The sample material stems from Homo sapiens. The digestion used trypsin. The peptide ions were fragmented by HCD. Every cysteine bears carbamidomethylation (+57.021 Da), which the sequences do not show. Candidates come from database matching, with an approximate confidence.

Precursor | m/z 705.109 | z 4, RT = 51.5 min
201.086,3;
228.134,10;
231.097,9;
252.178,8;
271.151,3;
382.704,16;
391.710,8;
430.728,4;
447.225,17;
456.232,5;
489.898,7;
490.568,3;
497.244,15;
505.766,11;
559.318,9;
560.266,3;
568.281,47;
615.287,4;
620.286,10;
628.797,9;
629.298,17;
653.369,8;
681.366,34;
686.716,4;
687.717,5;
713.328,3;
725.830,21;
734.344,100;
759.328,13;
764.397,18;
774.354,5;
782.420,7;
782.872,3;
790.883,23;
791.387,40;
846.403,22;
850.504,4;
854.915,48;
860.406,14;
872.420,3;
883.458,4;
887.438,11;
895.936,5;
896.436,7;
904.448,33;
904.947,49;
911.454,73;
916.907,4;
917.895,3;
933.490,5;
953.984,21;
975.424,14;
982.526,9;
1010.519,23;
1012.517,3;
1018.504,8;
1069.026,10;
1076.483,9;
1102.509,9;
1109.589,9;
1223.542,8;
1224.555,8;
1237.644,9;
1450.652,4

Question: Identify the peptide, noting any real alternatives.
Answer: RNPEAITEVVQLPNHFSNRYYNR, confident, 99%

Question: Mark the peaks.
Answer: {"y11++": 734.344, "b8": 911.454, "y14++ 13C": 904.947, "y13++": 854.915, "b5": 568.281, "y12++ 13C": 791.387, "b6": 681.366, "y14++": 904.448, "b9": 1010.519, "y12++": 790.883, "y13-NH3++": 846.403, "y15++": 953.984, "y11-NH3++": 725.830, "b7-H2O": 764.397, "b8-H2O++": 447.225, "b7-H2O++": 382.704, "b4": 497.244, "b9++": 505.766, "y17++": 1069.026, "internal-VQ": 228.134, "y9-NH3++": 620.286, "internal-TE": 231.097, "y9++": 628.797, "a9": 982.526, "b10": 1109.589, "y8-NH3": 1102.509, "b11": 1237.644, "y16++": 1018.504, "b7++": 391.710, "a6": 653.369, "y11+++": 489.898, "y14-NH3++ 13C": 896.436, "y14-NH3++": 895.936, "b8++": 456.232, "a8": 883.458, "y11-NH3": 1450.652, "y4": 615.287, "internal-EA": 201.086, "b2": 271.151, "y8++": 560.266}

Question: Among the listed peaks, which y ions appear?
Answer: y4, y8, y9, y11, y12, y13, y14, y15, y16 and y17.

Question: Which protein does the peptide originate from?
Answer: Stanniocalcin-1 (STC1, P52823), residues 140 to 162.

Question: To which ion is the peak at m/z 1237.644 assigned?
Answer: m/z: 1237.644 | Ion: b11 | Description: the first 11 residues (RNPEAITEVVQ), charge 1+

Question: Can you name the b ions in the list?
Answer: b2, b4, b5, b6, b7, b8, b9, b10 and b11.